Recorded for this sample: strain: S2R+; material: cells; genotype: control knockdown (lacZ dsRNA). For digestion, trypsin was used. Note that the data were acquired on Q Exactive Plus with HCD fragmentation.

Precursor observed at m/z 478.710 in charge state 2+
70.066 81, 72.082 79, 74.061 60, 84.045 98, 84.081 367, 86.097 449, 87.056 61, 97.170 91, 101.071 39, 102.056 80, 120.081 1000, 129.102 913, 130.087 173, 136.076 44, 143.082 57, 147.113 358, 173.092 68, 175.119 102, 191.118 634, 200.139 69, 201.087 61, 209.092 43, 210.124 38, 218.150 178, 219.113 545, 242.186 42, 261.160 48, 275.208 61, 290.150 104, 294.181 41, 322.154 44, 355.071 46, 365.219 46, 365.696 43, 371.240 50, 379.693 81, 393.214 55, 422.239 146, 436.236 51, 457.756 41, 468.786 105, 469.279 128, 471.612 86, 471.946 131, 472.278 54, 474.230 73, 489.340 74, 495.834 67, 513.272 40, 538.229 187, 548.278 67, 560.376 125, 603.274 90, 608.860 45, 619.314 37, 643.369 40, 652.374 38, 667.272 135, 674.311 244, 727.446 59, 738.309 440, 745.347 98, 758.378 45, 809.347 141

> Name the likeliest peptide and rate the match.
FAAESEM[Oxidation]R
Estimated probability: 99%

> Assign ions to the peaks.
y1+ at 175.119, y2+ at 322.154, y4+ at 538.229, y5+ at 667.272, y6+ at 738.309, y7+ at 809.347, b2+ at 219.113, b3+ at 290.150, y4-CH4SO+ at 474.230, y5-CH4SO+ at 603.274, y6-CH4SO+ at 674.311, y7-CH4SO+ at 745.347, a2+ at 191.118, Imm-E-H2O at 84.045, Imm-E at 102.056, Imm-F at 120.081

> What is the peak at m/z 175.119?
The ion y1+ gives the peak at m/z 175.119; it corresponds to the last residue (R), charge 1+.